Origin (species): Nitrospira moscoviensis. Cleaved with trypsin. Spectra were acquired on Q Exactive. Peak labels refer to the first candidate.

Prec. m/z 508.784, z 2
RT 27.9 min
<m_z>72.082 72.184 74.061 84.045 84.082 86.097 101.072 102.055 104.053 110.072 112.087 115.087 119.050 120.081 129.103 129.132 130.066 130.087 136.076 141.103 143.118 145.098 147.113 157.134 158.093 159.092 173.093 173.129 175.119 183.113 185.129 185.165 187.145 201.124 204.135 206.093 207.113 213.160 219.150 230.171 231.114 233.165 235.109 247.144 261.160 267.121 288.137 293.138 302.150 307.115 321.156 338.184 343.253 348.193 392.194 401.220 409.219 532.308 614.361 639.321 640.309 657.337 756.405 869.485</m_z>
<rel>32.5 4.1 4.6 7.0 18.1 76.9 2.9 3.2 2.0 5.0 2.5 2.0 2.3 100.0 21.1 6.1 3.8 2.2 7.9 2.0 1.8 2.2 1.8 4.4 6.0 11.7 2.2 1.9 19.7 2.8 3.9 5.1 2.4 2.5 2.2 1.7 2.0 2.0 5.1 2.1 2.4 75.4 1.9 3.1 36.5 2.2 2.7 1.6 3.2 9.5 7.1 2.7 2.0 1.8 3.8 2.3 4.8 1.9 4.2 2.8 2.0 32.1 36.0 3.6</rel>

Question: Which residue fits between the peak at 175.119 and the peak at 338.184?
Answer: With a residue mass of 163.063, tyrosine (Y) matches the gap of 163.065.

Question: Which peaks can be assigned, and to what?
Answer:
ion	m/z
Imm-V	72.082
Imm-T	74.061
Imm-L/I	86.097
Imm-R-NH3	112.087
Imm-F	120.081
Imm-Y	136.076
internal TA-CO	145.098
y1-NH3	158.093
internal TA	173.093
y1	175.119
internal LV-CO	185.165
internal AY-CO	207.113
internal LV	213.160
internal VF-CO	219.150
a2	233.165
internal AY	235.109
internal VF	247.144
b2	261.160
y2-NH3	321.156
y2	338.184
internal VFT	348.193
y3-NH3	392.194
y3	409.219
y5-H2O	639.321
y5-NH3	640.309
y5	657.337
y6	756.405
y7	869.485

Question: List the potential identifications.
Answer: FLVFTAYR, confident

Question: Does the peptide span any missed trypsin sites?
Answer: It has none.

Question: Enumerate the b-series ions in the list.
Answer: b2.

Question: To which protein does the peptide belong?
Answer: Protein TolB (tolB, A0A0K2GGW8), residues 222 to 229.